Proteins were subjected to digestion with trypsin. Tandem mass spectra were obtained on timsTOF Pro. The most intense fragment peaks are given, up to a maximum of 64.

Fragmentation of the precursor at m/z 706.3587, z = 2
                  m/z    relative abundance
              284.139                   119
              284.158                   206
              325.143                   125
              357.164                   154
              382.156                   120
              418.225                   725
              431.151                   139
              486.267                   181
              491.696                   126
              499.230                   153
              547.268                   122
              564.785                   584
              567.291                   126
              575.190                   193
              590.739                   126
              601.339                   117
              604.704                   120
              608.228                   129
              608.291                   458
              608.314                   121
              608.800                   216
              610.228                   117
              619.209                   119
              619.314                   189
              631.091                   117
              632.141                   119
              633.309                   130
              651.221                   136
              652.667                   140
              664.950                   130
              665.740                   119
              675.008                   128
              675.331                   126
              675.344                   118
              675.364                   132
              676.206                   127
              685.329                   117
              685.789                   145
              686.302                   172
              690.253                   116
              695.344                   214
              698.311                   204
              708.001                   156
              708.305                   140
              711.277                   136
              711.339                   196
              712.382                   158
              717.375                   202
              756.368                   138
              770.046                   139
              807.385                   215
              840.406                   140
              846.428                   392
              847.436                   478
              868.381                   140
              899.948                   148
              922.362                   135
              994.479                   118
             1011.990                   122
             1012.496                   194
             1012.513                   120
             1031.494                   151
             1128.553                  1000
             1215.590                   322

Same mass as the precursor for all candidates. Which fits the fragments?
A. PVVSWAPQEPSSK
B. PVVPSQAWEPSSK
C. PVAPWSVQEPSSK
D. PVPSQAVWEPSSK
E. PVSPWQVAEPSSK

E.

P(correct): 99%
Ions assigned:
284.158 b3
418.225 y4
547.268 y5
564.785 y10++
567.291 b5
608.291 y11++
695.344 b6
711.339 int(PWQVAE)
717.375 y7
847.436 b8-H2O
994.479 b9
1031.494 y9
1128.553 y10
1215.590 y11